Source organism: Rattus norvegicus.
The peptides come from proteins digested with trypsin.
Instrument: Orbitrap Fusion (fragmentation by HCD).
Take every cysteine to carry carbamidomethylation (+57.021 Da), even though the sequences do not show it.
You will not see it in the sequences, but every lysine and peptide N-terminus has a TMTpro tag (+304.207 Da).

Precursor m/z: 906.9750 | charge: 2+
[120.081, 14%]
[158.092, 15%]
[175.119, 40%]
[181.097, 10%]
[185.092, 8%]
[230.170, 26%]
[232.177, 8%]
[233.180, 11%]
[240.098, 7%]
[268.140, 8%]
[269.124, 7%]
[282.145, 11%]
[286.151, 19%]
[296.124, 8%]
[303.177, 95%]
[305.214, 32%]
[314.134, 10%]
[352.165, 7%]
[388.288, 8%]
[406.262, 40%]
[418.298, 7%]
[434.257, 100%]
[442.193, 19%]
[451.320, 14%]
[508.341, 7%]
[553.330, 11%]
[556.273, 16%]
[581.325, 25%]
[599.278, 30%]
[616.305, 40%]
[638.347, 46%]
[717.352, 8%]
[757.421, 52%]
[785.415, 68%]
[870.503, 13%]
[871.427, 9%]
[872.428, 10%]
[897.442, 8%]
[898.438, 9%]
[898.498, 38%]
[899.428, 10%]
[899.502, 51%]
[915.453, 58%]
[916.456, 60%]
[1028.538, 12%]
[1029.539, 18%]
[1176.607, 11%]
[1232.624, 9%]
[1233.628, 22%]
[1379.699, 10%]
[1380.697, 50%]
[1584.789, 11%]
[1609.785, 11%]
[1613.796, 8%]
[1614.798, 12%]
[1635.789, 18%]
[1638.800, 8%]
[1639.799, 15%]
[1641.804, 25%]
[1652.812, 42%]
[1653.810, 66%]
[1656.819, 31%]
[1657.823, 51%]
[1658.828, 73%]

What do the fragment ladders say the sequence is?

The 2+ precursor at m/z 906.9750 corresponds to a neutral mass of 1811.935 Da.

y ladder as read from the C-terminus, with water plus a proton (19.018) as the base:
y1 175.119: +156.101 = R
y2 303.177: +128.058 = Q
y? 616.305: +313.128 = a gap, not read here
y? 717.352: +101.047 = T
y? 915.453: +198.101 = possibly P + T
y? 1028.538: +113.085 = L/I
y? 1232.624: +204.086 = possibly F + G
y? 1379.699: +147.075 = F
Spacing between the final y ion and MH+: 433.24 = E with the terminal +304.21

With a proton (1.007) as the starting point, the b ladder from the N-terminus reads:
b1 434.257: +433.250 = E with the terminal +304.21
b2 581.325: +147.068 = F
b3 638.347: +57.022 = G
b4 785.415: +147.068 = F
b5 898.498: +113.083 = L/I

The steps fix EFGFL<gap 198.101>T<gap 313.128>QR, where a mass stands for residues that they leave open. Each L may be isoleucine.

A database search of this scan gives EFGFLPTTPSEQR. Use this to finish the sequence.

198.101 = PT (calculated 198.100)
313.128 = PSE (calculated 313.127)
The whole peptide comes to 1811.938 Da, against 1811.935 measured.

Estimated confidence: 99%
Matched peaks:
  434.26 b1
  303.18 y2
  785.42 b4
  916.46 y8 M+1
  915.45 y8
  757.42 a4
  638.35 b3
  406.26 a1
  175.12 y1
  616.31 y5
  898.50 b5
  305.21 intact tag
  599.28 y5-NH3
  581.33 b2
  286.15 y2-NH3
  442.19 int. PSEQ
  158.09 y1-NH3
  120.08 immonium F
  870.50 a5
  1028.54 y9
  553.33 a2
  1379.70 y12
  314.13 int. PSE
  1232.62 y11
  717.35 y6
  185.09 int. PS
  296.12 int. PSE-H2O
  897.44 y8-H2O
  352.17 int. FGF